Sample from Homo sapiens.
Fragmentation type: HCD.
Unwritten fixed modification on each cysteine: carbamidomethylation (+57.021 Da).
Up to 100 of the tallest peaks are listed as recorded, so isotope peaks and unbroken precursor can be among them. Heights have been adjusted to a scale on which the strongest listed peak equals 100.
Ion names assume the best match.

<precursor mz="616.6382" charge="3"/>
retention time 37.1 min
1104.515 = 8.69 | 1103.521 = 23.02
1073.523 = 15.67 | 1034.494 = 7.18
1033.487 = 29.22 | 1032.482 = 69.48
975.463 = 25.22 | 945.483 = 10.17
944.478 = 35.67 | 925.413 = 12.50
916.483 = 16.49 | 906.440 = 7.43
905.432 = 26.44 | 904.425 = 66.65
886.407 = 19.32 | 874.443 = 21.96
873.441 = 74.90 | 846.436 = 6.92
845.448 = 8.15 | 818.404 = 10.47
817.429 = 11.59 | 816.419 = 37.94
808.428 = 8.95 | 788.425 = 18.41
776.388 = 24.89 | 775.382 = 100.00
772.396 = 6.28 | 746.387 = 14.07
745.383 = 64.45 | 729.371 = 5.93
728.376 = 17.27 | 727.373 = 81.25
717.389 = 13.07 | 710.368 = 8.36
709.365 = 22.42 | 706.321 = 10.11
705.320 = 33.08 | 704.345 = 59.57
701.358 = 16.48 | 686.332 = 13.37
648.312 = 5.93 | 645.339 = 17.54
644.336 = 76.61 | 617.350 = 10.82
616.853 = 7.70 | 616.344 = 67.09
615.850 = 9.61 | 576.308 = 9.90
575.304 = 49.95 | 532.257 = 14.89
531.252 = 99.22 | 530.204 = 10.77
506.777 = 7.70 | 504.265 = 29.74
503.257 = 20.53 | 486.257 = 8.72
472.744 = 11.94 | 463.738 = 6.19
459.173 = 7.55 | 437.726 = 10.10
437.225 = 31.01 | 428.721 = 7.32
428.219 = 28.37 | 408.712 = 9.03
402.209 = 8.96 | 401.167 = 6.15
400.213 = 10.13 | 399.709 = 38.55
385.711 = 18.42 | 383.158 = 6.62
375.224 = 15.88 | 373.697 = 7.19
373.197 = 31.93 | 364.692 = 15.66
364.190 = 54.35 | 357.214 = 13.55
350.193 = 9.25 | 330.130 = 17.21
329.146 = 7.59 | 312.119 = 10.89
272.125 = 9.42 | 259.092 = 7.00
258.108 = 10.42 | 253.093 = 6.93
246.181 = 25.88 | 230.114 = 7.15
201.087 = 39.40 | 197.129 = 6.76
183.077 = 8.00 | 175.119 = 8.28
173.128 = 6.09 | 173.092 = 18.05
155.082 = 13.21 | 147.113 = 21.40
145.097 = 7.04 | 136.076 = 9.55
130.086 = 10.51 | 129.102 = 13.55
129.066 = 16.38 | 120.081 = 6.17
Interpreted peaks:
y1 +K	147.113
y2 +V	246.181
y3 +E	375.224
y4 +E	504.265
y5 +A	575.304
y6 +E	704.345
y7 +A	775.382
y8 +E	904.425
y9 +A	975.463
y10 +G	1032.482
y11 +A	1103.521
b4	402.209
b5 +E	531.252
b6 +L	644.336
b7 +T	745.383
b7^2	373.197
b8 +A	816.419
b8^2	408.712
b9 +G	873.441
b9^2	437.225
b10 +A	944.478
b10^2	472.744
b11 +E	1073.523
y1-18	129.102
y1-17	130.086
y3-18	357.214
y4-18	486.257
y6-18	686.332
y8-18	886.407
b7-18	727.373
b7-18^2	364.190
b8-18^2	399.709
b9-18^2	428.219
b10-18^2	463.738
a5	503.257
a6	616.344
a7	717.389
a8	788.425
a9	845.448
a10	916.483
AG internal	129.066
TA-28 internal	145.097
TA-18 internal	155.082
TA internal	173.092
AE-18 internal	183.077
AE internal	201.087
TAG internal	230.114
GAE internal	258.108
EE internal	259.092
AEA internal	272.125
EAE-18 internal	312.119
AGAE internal	329.146
EAE internal	330.130
AEAE internal	401.167
EAEE internal	459.173
b7-18^2 iso1	364.692
b7^2 iso1	373.697
b8-18^2 iso1	400.213
b9-18^2 iso1	428.721
b9^2 iso1	437.726
b5 iso1	532.257
y5 iso1	576.308
a6 iso1	617.350
b6 iso1	645.339
b7-18 iso1	728.376
b7 iso1	746.387
y7 iso1	776.388
b8 iso1	817.429
b9 iso1	874.443
y8 iso1	905.432
y8 iso2	906.440
b10 iso1	945.483
y10 iso1	1033.487
y10 iso2	1034.494
y11 iso1	1104.515
Top hit: RSASELTAGAEAEAEEVK (prob. 99%)
Mass error: +1.0 ppm; Protein match: Testis-specific Y-encoded-like protein 1 (TSPYL1, Q9H0U9); Residues: 139-156; Species: Homo sapiens; Residues whose order the peaks leave open: R1-S4